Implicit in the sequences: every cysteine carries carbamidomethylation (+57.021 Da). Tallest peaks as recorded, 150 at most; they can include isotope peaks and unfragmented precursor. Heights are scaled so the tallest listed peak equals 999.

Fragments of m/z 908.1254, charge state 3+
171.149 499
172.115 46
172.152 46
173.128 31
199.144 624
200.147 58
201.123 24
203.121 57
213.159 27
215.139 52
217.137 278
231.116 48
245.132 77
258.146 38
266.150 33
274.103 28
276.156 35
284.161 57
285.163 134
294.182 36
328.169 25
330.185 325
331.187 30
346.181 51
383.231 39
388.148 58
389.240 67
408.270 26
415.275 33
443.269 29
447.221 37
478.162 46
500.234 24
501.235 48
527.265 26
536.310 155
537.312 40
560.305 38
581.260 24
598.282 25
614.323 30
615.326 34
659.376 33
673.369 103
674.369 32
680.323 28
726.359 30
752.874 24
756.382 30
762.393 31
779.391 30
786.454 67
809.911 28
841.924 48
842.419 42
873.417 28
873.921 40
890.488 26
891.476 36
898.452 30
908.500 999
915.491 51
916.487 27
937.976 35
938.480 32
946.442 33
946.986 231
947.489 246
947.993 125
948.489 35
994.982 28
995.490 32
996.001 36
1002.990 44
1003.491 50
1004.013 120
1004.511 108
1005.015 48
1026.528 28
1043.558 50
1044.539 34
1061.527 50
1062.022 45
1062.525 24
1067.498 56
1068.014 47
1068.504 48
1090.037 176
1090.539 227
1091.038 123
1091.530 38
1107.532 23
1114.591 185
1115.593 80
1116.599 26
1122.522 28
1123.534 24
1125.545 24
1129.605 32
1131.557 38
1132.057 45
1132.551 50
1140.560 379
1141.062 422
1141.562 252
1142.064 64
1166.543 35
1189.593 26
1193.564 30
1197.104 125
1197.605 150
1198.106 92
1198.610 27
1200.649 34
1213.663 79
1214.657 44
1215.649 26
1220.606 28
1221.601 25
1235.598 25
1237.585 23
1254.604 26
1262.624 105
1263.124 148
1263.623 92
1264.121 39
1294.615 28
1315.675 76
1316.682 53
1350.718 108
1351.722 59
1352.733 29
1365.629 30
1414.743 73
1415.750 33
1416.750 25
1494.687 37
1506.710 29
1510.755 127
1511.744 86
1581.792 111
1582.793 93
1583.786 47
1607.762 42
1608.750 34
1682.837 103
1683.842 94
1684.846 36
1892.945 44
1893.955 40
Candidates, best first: {"VVMITGDNPLTACHVAQELHFIEK": 0.99}
Elemental formula: C120H192N32O36S2; Theoretical neutral mass: 2721.3618 Da; Mass error: -2.7 ppm; Intensity explained: 69%; Backbone bonds with an ion: 20 of 23; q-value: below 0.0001; Neutral mass: 2721.354 Da; Stretches of unproven order: P9-L10, E23-K24
Labelled peaks:
171.149 → a2
172.152 → a2 M+1
199.144 → b2
200.147 → b2 M+1
203.121 → internal VM-CO
215.139 → internal IT
217.137 → internal MI-CO
231.116 → internal VM
245.132 → internal MI
258.146 → y2-H2O
274.103 → internal TGD
276.156 → y2
328.169 → internal MIT-H2O
330.185 → b3
331.187 → b3 M+1
346.181 → internal MIT
383.231 → internal PLTA
388.148 → internal TGDN
389.240 → y3
415.275 → a4
443.269 → b4
527.265 → internal ELHF
536.310 → y4
537.312 → y4 M+1
673.369 → y5
674.369 → y5 M+1
680.323 → internal PLTACH
786.454 → y6
841.924 → y14²⁺
842.419 → y14²⁺ M+1
915.491 → y7
916.487 → y7 M+1
946.986 → y16²⁺
947.489 → y16²⁺ M+1
947.993 → y16²⁺ M+2
948.489 → y16²⁺ M+3
1004.013 → y17²⁺
1004.511 → y17²⁺ M+1
1005.015 → y17²⁺ M+2
1026.528 → y8-NH3
1043.558 → y8
1061.527 → y18²⁺
1062.022 → y18²⁺ M+1
1062.525 → y18²⁺ M+2
1090.037 → y19²⁺
1090.539 → y19²⁺ M+1
1091.038 → y19²⁺ M+2
1091.530 → y19²⁺ M+3
1114.591 → y9
1115.593 → y9 M+1
1116.599 → y9 M+2
1131.557 → y20-H2O²⁺
1132.057 → y20-H2O²⁺ M+1
1132.551 → y20-H2O²⁺ M+2
1140.560 → y20²⁺
1141.062 → y20²⁺ M+1
1141.562 → y20²⁺ M+2
1142.064 → y20²⁺ M+3
1197.104 → y21²⁺
1197.605 → y21²⁺ M+1
1198.106 → y21²⁺ M+2
1198.610 → y21²⁺ M+3
1213.663 → y10
1214.657 → y10 M+1
1262.624 → y22²⁺
1263.124 → y22²⁺ M+1
1263.623 → y22²⁺ M+2
1264.121 → y22²⁺ M+3
1350.718 → y11
1351.722 → y11 M+1
1352.733 → y11 M+2
1510.755 → y12
1581.792 → y13
1582.793 → y13 M+1
1583.786 → y13 M+2
1682.837 → y14
1683.842 → y14 M+1
1684.846 → y14 M+2

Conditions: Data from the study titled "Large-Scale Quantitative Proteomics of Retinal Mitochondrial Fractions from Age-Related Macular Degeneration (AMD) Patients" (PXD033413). Biological source: Homo sapiens. Recorded for this sample: material: retinal pigment epithelium, organelle-enriched fraction; clinical group: early AMD (Minnesota Grading System stage 2). Proteins were subjected to digestion with trypsin. Data acquired on Orbitrap Fusion Lumos.